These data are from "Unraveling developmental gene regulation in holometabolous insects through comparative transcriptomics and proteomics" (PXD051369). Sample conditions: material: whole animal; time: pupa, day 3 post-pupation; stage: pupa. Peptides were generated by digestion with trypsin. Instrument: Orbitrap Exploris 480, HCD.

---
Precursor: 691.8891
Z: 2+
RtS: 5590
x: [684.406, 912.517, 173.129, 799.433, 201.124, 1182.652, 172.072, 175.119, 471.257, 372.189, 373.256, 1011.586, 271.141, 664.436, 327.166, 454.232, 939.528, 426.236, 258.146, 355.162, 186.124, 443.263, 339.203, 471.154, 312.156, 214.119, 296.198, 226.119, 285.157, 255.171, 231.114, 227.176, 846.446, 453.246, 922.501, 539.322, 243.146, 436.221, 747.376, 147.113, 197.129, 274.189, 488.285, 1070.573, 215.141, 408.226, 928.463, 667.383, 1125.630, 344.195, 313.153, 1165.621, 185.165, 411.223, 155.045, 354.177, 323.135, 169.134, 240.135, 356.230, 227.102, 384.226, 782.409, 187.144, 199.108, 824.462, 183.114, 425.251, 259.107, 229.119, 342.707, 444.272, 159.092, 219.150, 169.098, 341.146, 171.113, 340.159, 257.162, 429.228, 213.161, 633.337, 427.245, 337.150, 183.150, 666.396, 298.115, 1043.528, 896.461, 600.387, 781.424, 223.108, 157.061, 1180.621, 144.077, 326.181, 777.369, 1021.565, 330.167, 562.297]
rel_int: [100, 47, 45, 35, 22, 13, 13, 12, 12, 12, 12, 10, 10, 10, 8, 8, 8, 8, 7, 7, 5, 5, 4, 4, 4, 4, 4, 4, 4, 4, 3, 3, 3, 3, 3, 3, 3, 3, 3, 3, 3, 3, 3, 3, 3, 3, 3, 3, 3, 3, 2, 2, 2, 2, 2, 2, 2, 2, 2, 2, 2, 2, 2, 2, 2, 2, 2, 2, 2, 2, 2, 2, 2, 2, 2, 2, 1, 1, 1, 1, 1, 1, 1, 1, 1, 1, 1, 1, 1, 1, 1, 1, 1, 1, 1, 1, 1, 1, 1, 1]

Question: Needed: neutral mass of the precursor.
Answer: 1381.764 Da [(m/z − 1.00728) × 2].

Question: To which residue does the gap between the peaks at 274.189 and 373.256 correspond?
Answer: Peak-to-peak difference 99.067; matches valine (V), residue mass 99.068.

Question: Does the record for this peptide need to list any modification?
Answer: No, there is none to report.

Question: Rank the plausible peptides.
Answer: SLGNVIDPVDVVR
Estimated probability: 99%
Other contenders: none in contention

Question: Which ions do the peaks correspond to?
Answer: 684.406: y6; 912.517: y8; 173.129: a2; 799.433: y7; 201.124: b2; 1182.652: y11; 172.072: internal-GN; 175.119: y1; 471.257: b5; 372.189: b4; 373.256: y3; 1011.586: y9; 271.141: internal-GNV; 454.232: b5-NH3; 258.146: b3; 355.162: b4-NH3; 186.124: internal-NV-CO; 443.263: a5; 312.156: internal-DPV; 214.119: internal-NV; 285.157: internal-LGN; 453.246: b5-H2O; 197.129: internal-PV; 274.189: y2; 488.285: y4; 667.383: y6-NH3; 1125.630: y10; 344.195: a4; 1165.621: y11-NH3; 185.165: internal-VI-CO; 411.223: internal-PVDV; 354.177: b4-H2O; 169.134: internal-PV-CO; 240.135: b3-H2O; 356.230: y3-NH3; 384.226: internal-LGNV; 782.409: y7-NH3; 183.114: b2-H2O; 229.119: internal-ID; 342.707: y6++; 171.113: internal-LG; 257.162: y2-NH3; 213.161: internal-VI; 666.396: y6-H2O; 781.424: y7-H2O; 144.077: internal-GN-CO

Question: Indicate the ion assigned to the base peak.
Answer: The peak at m/z 684.406 belongs to y6, i.e. the last 6 residues (PVDVVR), charge 1+.

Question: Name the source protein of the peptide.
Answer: Valine--tRNA ligase (A0A8R1WFH8), residues 646 to 658.

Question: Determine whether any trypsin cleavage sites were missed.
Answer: No missed sites.

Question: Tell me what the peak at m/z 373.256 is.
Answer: At m/z 373.256 the ion is y3, which denotes the last 3 residues (VVR), charge 1+.